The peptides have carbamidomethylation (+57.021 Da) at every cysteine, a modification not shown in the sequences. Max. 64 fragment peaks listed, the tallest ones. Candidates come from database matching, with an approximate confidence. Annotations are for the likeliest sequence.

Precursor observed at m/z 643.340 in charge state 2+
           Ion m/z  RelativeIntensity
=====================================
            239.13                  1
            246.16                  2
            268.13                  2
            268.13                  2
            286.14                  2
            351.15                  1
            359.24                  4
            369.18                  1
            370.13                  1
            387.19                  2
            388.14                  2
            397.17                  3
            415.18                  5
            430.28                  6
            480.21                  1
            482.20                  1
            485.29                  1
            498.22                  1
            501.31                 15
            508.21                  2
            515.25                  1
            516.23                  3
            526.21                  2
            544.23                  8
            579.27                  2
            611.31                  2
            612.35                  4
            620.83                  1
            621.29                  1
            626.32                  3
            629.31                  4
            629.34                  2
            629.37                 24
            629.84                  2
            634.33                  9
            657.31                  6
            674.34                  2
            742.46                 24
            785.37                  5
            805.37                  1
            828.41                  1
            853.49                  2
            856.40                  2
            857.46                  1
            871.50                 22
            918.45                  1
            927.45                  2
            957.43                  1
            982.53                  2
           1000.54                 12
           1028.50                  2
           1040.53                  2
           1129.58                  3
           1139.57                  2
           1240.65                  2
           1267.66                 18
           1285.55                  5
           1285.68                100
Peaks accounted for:
  246.16 y2 +AR
  359.24 y3 +L
  430.28 y4 +A
  501.31 y5 +A
  629.37 y6 +Q
  742.46 y7 +L
  871.50 y8 +E
  1000.54 y9 +E
  1129.58 y10 +E
  544.23 b4
  657.31 b5 +L
  785.37 b6 +Q
  856.40 b7 +A
  927.45 b8 +A
  1040.53 b9 +L
  612.35 y6-17
  853.49 y8-18
  982.53 y9-18
  634.33 precursor-18^2
  1285.68 precursor
  388.14 int(EEE)
Best match: REEELQAALAR
Probability correct: 0.99
Intensity explained: 75% | Cleavages seen: 9 of 10 | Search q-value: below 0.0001 | From protein: Myosin tail domain-containing protein (Myh9, Q3UFT0) | Residues: 80-90 | Observed mass: 1284.665 Da | Order not fixed by the main ion series: A10-R11

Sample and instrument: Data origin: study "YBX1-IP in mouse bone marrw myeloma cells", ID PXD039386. In terms of species, the sample is from Mus musculus. The sample: material: bone marrow myeloma cells; treatment: immunoprecipitation with anti-YBX1 antibody; extract: YBX1 immunoprecipitate, in-gel trypsin digest. The protease here was trypsin. MS/MS on Q Exactive HF, fragmentation by CID.